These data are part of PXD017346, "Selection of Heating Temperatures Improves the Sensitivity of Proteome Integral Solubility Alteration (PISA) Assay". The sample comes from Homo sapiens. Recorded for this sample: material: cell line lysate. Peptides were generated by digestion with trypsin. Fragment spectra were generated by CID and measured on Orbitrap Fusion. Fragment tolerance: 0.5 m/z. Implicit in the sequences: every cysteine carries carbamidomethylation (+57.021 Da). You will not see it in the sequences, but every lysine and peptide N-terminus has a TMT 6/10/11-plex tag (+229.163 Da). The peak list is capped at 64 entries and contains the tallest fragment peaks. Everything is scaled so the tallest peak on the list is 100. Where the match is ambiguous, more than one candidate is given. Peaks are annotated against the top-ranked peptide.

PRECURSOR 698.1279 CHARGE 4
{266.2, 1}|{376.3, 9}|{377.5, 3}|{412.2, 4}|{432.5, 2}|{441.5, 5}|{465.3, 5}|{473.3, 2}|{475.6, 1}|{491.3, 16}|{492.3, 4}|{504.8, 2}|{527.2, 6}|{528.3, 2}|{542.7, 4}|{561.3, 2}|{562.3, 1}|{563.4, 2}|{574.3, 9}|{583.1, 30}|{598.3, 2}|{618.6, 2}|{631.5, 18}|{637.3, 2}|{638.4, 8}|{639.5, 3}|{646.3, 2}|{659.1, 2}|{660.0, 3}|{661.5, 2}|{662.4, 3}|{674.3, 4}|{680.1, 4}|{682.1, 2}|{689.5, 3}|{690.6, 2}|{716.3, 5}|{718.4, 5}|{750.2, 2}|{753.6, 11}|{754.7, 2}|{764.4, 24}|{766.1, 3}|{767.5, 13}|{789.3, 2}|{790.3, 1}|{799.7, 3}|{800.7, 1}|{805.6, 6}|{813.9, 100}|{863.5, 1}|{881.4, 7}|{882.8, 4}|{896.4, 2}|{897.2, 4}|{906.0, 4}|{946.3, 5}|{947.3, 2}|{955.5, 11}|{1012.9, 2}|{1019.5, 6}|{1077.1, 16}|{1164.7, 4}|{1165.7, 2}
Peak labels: y1 +K = 376.3; y2 +D = 491.3; y3 +F = 638.4; y4 +D = 753.6; y5 +Q = 881.4; y8 +PSV = 1164.7; y8^2 = 583.1; b12^2 = 764.4; b13^2 +V = 813.9; b16^2 +PSV = 955.5; y2 isotope = 492.3; y3 isotope = 639.5; y4 isotope = 754.7; y8 isotope = 1165.7
Putative peptide: HTLQLQGLDSGFVPSVQDFDK, probability 99%
Mods: only the fixed ones | Molecular formula: C120[13C]8H199N29[15N]2O38 | Intensity explained: 55% | Bonds covered: 7 of 20 | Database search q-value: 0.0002 | Species: Homo sapiens | Observed mass: 2788.482 Da | Stretches of unproven order: H1-F12, P14-V16